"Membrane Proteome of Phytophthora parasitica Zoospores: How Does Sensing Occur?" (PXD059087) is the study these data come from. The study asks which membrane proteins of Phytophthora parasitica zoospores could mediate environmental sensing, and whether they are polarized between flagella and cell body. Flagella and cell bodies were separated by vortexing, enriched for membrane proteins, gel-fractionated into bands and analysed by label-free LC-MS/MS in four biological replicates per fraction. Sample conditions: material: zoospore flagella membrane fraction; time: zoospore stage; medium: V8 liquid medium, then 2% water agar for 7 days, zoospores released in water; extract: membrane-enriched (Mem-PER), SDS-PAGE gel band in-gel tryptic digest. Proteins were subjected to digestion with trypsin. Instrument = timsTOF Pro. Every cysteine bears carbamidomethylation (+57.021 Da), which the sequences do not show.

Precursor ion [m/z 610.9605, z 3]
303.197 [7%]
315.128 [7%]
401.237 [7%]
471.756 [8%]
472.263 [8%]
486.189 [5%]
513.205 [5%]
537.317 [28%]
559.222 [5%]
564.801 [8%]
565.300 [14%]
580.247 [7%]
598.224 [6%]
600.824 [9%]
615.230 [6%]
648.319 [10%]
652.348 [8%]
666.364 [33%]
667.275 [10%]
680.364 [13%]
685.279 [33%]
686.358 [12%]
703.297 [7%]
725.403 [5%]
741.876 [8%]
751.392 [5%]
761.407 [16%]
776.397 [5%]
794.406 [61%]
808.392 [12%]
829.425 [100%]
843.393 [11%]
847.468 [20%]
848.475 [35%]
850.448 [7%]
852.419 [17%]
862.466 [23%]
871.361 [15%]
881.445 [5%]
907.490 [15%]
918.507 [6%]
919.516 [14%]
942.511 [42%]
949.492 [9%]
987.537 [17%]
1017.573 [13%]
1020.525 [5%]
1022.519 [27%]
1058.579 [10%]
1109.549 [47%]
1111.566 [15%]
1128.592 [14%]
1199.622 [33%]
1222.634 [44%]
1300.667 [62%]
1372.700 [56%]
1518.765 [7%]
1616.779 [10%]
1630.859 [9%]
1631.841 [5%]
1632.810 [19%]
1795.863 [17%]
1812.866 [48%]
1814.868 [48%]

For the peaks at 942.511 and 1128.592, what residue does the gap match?
The gap comes to 186.081. The residue that fits is tryptophan (W), residue mass 186.079.

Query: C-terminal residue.
Residue: arginine (R).

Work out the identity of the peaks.
537.317	y4
666.364	y5 +E
829.425	y6 +Y
942.511	y7 +L
471.756	y7++
1128.592	y8 +W
564.801	y8++
1199.622	y9 +A
1300.667	y10 +T
686.358	y11++ +A
808.392	y13++ +DE
703.297	b7
1111.566	y8-NH3
741.876	y12-H2O++
843.393	y14-NH3++
513.205	b5-H2O
615.230	b6-NH3
685.279	b7-H2O
871.361	b8-H2O

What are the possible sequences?
#1 QSDEATAWLYEAYKR 0.99
Further peaks fit a co-eluting peptide: LSDINTDGLFK [z=2] - y6 680.364, y7 794.406, y8 907.490, y9 1022.519, y10 1109.549